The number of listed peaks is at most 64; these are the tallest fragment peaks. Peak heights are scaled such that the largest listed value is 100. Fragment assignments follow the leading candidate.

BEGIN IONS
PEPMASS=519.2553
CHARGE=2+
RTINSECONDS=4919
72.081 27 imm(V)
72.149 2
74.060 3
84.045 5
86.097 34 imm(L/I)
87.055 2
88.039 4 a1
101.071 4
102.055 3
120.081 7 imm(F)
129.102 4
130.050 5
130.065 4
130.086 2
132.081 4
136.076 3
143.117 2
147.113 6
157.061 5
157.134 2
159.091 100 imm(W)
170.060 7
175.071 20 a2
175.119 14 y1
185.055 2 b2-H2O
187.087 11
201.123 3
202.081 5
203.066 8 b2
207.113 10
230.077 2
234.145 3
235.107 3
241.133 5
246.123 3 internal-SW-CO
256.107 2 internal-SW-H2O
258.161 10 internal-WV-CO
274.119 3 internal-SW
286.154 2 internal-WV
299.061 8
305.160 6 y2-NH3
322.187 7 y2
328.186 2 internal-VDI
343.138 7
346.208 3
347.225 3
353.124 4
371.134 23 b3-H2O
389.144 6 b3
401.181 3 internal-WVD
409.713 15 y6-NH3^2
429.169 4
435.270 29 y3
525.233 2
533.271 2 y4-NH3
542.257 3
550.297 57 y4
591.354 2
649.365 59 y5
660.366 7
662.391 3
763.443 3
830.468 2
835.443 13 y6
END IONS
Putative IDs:
1. DSWVDIFR: 99%
PTMs: none
Monoisotopic mass: 1036.4978 Da
Precursor mass error: -1.7 ppm
Source protein: Vitronectin (VTN, Q3ZBS7)
Order not fixed by the main ion series: D1-S2
Apparently also in the isolation window: NDGAAILAAVSNIAQK, charge 3, m/z 519.29; its peaks: 147.113 y1, 230.077 b2, 346.208 y3, 429.169 b5, 542.257 b6, 660.366 y6, 830.468 y8

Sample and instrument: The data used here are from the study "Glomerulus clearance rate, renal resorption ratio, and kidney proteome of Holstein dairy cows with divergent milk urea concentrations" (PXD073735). Material from Bos taurus was analysed. The proteins had been digested by trypsin. These spectra were measured on Q Exactive HF.